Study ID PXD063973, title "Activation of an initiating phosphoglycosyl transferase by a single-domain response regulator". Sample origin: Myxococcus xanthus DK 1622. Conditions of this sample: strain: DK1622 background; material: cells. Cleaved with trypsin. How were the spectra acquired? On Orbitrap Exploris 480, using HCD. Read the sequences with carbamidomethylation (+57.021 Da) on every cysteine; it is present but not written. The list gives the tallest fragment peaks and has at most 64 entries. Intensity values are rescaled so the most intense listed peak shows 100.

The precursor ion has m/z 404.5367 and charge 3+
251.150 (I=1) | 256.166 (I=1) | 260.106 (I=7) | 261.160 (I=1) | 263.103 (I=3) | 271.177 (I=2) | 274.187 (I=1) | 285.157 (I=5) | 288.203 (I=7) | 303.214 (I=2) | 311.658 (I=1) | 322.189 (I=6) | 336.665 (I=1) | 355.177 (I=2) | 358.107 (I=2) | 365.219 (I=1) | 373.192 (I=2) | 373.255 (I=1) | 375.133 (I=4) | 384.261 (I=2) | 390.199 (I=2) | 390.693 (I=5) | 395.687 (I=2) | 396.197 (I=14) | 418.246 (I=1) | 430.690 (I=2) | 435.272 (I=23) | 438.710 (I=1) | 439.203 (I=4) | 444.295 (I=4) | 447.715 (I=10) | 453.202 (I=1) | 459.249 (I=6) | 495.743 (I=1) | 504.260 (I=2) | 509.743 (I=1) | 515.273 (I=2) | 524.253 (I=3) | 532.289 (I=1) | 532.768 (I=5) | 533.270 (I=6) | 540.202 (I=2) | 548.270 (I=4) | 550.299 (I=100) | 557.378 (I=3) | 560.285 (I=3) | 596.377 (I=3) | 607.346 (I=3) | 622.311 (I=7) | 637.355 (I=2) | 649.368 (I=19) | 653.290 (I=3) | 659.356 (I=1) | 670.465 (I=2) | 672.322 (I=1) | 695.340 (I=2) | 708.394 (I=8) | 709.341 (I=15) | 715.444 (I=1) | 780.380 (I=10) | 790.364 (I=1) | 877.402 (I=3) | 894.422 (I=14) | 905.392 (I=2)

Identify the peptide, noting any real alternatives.
FGINASYHFR
Est. probability: 99%

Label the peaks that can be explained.
| m/z | ion |
|---|---|
| 285.157 | internal GIN |
| 311.658 | y4++ |
| 322.189 | y2 |
| 355.177 | y5++ |
| 390.693 | y6++ |
| 438.710 | y7-H2O++ |
| 439.203 | y7-NH3++ |
| 447.715 | y7++ |
| 459.249 | y3 |
| 495.743 | y8-NH3++ |
| 504.260 | y8++ |
| 524.253 | y9-NH3++ |
| 532.768 | y9++ |
| 533.270 | y9++ iso1 |
| 622.311 | y4 |
| 709.341 | y5 |
| 780.380 | y6 |
| 877.402 | y7-NH3 |
| 894.422 | y7 |

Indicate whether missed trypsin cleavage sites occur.
No site was missed.